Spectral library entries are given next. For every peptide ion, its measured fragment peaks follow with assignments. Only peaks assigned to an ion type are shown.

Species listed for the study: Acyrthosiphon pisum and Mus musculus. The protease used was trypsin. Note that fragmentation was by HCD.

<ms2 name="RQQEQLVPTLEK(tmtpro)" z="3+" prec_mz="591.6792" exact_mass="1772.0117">
<msms>
<pt mz="783.411" intensity="1000" assignment="b_6+"/>
<pt mz="670.327" intensity="958" assignment="b_5+"/>
<pt mz="854.484" intensity="944" assignment="a_7+"/>
<pt mz="580.363" intensity="734" assignment="y_2+"/>
<pt mz="755.416" intensity="733" assignment="a_6+"/>
<pt mz="451.320" intensity="672" assignment="y_1+"/>
<pt mz="882.479" intensity="648" assignment="b_7+"/>
<pt mz="891.547" intensity="638" assignment="y_5+"/>
<pt mz="693.446" intensity="504" assignment="y_3+"/>
<pt mz="794.495" intensity="308" assignment="y_4+"/>
<pt mz="542.268" intensity="297" assignment="b_4+"/>
<pt mz="171.113" intensity="279" assignment="internal PT-CO"/>
<pt mz="199.108" intensity="251" assignment="internal PT"/>
<pt mz="181.097" intensity="249" assignment="internal PT-H2O"/>
<pt mz="446.277" intensity="158" assignment="y_5++"/>
<pt mz="305.214" intensity="144" assignment="cleaved tag"/>
<pt mz="335.667" intensity="116" assignment="b_5++"/>
<pt mz="413.224" intensity="101" assignment="b_3+"/>
<pt mz="294.181" intensity="98" assignment="internal PTL-H2O"/>
<pt mz="271.638" intensity="93" assignment="b_4++"/>
<pt mz="642.332" intensity="91" assignment="a_5+"/>
<pt mz="562.352" intensity="89" assignment="y_2-H2O+"/>
<pt mz="187.144" intensity="87" assignment="internal TL-CO"/>
<pt mz="873.536" intensity="86" assignment="y_5-H2O+"/>
<pt mz="285.167" intensity="77" assignment="b_2+"/>
<pt mz="215.139" intensity="68" assignment="internal TL"/>
<pt mz="197.129" intensity="66" assignment="internal VP"/>
<pt mz="653.299" intensity="65" assignment="b_5-NH3+"/>
<pt mz="1063.571" intensity="57" assignment="b_9-H2O+ iso1"/>
<pt mz="766.383" intensity="56" assignment="b_6-NH3+"/>
<pt mz="1062.570" intensity="54" assignment="b_9-H2O+"/>
<pt mz="392.209" intensity="44" assignment="b_6++"/>
<pt mz="525.241" intensity="41" assignment="b_4-NH3+"/>
<pt mz="312.192" intensity="41" assignment="internal PTL"/>
<pt mz="441.235" intensity="40" assignment="internal PTLE"/>
<pt mz="1080.580" intensity="40" assignment="b_9+"/>
<pt mz="776.486" intensity="39" assignment="y_4-H2O+"/>
<pt mz="514.273" intensity="35" assignment="a_4+"/>
<pt mz="243.134" intensity="32" assignment="internal LE"/>
</msms>
</ms2>
Assignment confidence: 0.99

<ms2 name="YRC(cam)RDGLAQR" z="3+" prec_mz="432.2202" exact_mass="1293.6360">
<msms>
<pt mz="136.076" intensity="1000" assignment="imm Y"/>
<pt mz="175.119" intensity="787" assignment="y_1+"/>
<pt mz="374.215" intensity="626" assignment="y_3+"/>
<pt mz="557.780" intensity="486" assignment="y_9-NH3++"/>
<pt mz="544.320" intensity="467" assignment="y_5+"/>
<pt mz="376.169" intensity="447" assignment="b_5++"/>
<pt mz="488.244" intensity="441" assignment="y_8++"/>
<pt mz="791.325" intensity="389" assignment="b_6-NH3+"/>
<pt mz="496.740" intensity="239" assignment="b_8++"/>
<pt mz="560.769" intensity="217" assignment="b_9++"/>
<pt mz="112.087" intensity="209" assignment="imm R-NH3"/>
<pt mz="659.347" intensity="189" assignment="y_6+"/>
<pt mz="461.222" intensity="187" assignment="b_7++"/>
<pt mz="158.092" intensity="178" assignment="y_1-NH3+"/>
<pt mz="303.145" intensity="160" assignment="b_2-NH3+"/>
<pt mz="303.178" intensity="153" assignment="y_2+"/>
<pt mz="286.151" intensity="134" assignment="y_2-NH3+"/>
<pt mz="404.680" intensity="129" assignment="b_6++"/>
<pt mz="487.299" intensity="118" assignment="y_4+"/>
<pt mz="426.544" intensity="114" assignment="precursor-NH3+++"/>
<pt mz="734.303" intensity="99" assignment="b_5-NH3+"/>
<pt mz="904.410" intensity="89" assignment="b_7-NH3+"/>
<pt mz="318.655" intensity="82" assignment="b_4++"/>
<pt mz="320.172" intensity="79" assignment="b_2+"/>
<pt mz="426.215" intensity="79" assignment="precursor-H2O+++"/>
</msms>
</ms2>
Assignment confidence: 0.99

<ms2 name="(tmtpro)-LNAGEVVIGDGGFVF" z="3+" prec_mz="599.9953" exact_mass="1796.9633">
<msms>
<pt mz="789.442" intensity="1000" assignment="b_5+"/>
<pt mz="120.081" intensity="687" assignment="imm F"/>
<pt mz="888.511" intensity="515" assignment="b_6+"/>
<pt mz="166.086" intensity="306" assignment="y_1+"/>
<pt mz="987.580" intensity="290" assignment="b_7+"/>
<pt mz="660.400" intensity="190" assignment="b_4+"/>
<pt mz="532.342" intensity="132" assignment="b_2+"/>
<pt mz="603.379" intensity="130" assignment="b_3+"/>
<pt mz="761.448" intensity="66" assignment="a_5+"/>
<pt mz="418.299" intensity="65" assignment="b_1+"/>
<pt mz="187.071" intensity="57" assignment="internal GE"/>
<pt mz="265.155" intensity="52" assignment="y_2+"/>
<pt mz="262.119" intensity="40" assignment="internal GGF"/>
<pt mz="860.516" intensity="39" assignment="a_6+"/>
<pt mz="1100.664" intensity="39" assignment="b_8+"/>
<pt mz="287.099" intensity="32" assignment="internal GDGG"/>
<pt mz="230.077" intensity="31" assignment="internal GDG"/>
<pt mz="286.140" intensity="27" assignment="internal GEV"/>
<pt mz="185.165" intensity="24" assignment="internal VI-CO"/>
<pt mz="361.187" intensity="21" assignment="internal GGFV"/>
<pt mz="1386.757" intensity="17" assignment="b_12+"/>
<pt mz="377.146" intensity="16" assignment="internal DGGF"/>
<pt mz="772.416" intensity="16" assignment="b_5-NH3+"/>
<pt mz="213.160" intensity="15" assignment="internal VI"/>
<pt mz="969.568" intensity="14" assignment="b_7-H2O+"/>
<pt mz="870.501" intensity="14" assignment="b_6-H2O+"/>
<pt mz="575.384" intensity="14" assignment="a_3+"/>
<pt mz="959.583" intensity="14" assignment="a_7+"/>
<pt mz="258.109" intensity="13" assignment="internal AGE"/>
</msms>
</ms2>
Assignment confidence: 0.99